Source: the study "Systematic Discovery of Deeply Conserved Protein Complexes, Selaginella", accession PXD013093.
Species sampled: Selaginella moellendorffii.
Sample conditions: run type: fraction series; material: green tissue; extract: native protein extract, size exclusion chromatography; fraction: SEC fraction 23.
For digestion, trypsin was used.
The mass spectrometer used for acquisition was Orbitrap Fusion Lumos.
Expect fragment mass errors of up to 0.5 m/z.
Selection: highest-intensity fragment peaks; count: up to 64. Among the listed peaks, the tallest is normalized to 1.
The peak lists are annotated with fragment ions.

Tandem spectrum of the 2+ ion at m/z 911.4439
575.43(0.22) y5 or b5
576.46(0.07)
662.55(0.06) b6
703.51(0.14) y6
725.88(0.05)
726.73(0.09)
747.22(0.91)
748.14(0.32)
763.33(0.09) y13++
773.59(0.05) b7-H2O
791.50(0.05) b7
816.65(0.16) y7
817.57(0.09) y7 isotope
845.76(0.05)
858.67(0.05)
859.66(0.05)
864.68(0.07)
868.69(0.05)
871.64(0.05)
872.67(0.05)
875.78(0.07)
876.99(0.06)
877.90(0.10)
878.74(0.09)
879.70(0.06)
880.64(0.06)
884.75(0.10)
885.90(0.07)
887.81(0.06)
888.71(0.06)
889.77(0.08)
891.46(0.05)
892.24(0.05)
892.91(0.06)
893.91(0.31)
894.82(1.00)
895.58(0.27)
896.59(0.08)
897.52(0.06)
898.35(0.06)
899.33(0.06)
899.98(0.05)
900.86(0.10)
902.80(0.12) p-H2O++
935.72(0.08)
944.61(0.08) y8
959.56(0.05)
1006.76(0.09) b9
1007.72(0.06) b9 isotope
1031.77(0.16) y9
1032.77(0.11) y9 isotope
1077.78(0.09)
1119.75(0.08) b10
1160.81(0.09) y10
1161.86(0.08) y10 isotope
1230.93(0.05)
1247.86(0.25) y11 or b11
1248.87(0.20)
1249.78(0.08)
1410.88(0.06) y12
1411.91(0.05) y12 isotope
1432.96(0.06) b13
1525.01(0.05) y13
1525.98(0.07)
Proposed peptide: SPINYSESQLQNASQR (almost certain, 99%)
Modifications: none | Formula: C75H120N24O29 | Error: +4.4 ppm | Intensity explained: 29% | Cleavages seen: 8 of 15 | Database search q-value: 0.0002 | Precursor neutral mass: 1820.873 Da